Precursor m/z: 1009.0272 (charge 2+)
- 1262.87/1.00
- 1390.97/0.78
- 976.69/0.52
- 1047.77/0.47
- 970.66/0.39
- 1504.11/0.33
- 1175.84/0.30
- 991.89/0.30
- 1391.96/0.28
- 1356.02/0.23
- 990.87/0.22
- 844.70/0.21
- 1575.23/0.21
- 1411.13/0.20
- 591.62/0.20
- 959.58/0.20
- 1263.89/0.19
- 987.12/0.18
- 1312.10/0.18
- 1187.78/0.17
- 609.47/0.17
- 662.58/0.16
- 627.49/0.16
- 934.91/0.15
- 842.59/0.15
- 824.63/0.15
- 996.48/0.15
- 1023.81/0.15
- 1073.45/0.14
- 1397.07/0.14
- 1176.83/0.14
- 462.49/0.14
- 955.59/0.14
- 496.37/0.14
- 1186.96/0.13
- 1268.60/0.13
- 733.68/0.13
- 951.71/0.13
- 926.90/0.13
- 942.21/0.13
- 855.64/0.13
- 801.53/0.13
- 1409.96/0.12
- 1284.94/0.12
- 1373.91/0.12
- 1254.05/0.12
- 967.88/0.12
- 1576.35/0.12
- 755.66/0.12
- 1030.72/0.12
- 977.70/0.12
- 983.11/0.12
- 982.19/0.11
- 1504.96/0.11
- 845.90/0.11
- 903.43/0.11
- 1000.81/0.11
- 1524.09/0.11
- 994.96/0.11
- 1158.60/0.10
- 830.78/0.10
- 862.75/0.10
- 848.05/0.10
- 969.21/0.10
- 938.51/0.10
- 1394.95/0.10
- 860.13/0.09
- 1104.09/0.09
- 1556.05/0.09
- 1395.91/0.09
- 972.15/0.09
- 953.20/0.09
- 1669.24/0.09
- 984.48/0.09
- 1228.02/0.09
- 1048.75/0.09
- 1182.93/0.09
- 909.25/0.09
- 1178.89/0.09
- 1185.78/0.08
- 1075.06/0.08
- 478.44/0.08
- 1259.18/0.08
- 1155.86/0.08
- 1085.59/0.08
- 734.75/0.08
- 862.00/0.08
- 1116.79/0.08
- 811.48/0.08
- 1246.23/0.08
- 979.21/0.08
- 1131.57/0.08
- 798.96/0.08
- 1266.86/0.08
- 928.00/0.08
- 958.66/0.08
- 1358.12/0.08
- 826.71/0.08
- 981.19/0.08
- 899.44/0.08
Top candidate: ESLLALQSQANEAAELTTK, probability 99%
Formula: C85H145N23O33 | Precursor mass error: +1.2 ppm | From protein: Uncharacterized protein (SELMODRAFT_425597, D8STM0) | Neutral mass: 2016.040 Da | Order taken from the database: E1-L4, T17-K19
Ions assigned:
462.49,y4
496.37,b5-H2O
591.62,y5
609.47,b6-H2O
627.49,b6
662.58,y6
733.68,y7
755.66,b7
824.63,b8-H2O
842.59,b8
844.70,y8-H2O or y16(2+)
862.75,y8
958.66,y9-H2O
970.66,b9
976.69,y9
977.70,y9 M+1
1023.81,b10-H2O
1047.77,y10
1048.75,y10 M+1
1155.86,b11
1175.84,y11
1176.83,y11 M+1
1262.87,y12
1263.89,y12 M+1
1266.86,b12-H2O
1284.94,b12
1356.02,b13
1373.91,y13-NH3
1390.97,y13
1391.96,y13 M+1
1409.96,b14-NH3
1504.11,y14
1504.96,y14 M+1
1556.05,b15
1575.23,y15
1576.35,y15 M+1
1669.24,b16

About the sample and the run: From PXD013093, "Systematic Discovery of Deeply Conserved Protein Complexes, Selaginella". Sample from Selaginella moellendorffii. The sample: run type: fraction series; material: green tissue; extract: native protein extract, size exclusion chromatography; fraction: SEC fraction 03. Proteins were digested with trypsin. Recorded on Orbitrap Fusion Lumos. Fragment m/z values are accurate only to about 0.5.